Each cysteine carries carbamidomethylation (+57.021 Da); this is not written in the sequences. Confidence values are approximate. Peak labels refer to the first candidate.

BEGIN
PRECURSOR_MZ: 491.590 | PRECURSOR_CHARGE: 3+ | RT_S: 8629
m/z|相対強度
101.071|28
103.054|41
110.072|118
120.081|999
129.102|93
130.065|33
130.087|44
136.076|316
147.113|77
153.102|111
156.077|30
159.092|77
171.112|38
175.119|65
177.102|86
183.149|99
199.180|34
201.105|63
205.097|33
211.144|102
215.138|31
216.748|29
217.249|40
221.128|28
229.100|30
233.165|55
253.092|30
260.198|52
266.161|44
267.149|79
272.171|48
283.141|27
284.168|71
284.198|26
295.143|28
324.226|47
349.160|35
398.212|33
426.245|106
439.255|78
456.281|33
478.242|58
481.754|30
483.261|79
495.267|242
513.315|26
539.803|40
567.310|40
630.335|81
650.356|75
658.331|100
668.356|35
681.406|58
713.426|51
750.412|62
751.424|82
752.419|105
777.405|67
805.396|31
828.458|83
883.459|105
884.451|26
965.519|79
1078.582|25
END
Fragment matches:
| m/z | ion |
|---|---|
| 147.113 | y1 |
| 284.168 | y2 |
| 398.212 | y3 |
| 495.267 | y4 |
| 658.331 | y5 |
| 805.396 | y6 |
| 211.144 | b2 |
| 324.226 | b3 |
| 439.255 | b4 |
| 567.310 | b5 |
| 668.356 | b6 |
| 129.102 | y1-H2O |
| 130.087 | y1-NH3 |
| 266.161 | y2-H2O |
| 267.149 | y2-NH3 |
| 478.242 | y4-NH3 |
| 650.356 | b6-H2O |
| 183.149 | a2 |
| 349.160 | int. PNH |
| 101.071 | imm Q |
| 110.072 | imm H |
| 120.081 | imm F |
| 136.076 | imm Y |
Candidate peptides: {"PLIDQTFYPNHK": 0.99}
PTMs: none
Intensity explained: 57%
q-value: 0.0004
Protein: Synapsin-1 (SYN1, P17600)
Residues: 245-256
Protein's organism: Homo sapiens
Termini: one end was not made by the enzyme

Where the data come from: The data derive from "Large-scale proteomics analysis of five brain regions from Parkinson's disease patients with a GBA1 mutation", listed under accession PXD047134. Species of origin: Homo sapiens. The sample: material: brain tissue; clinical group: control. The proteins were cleaved with trypsin. Acquisition: HCD on Q Exactive HF.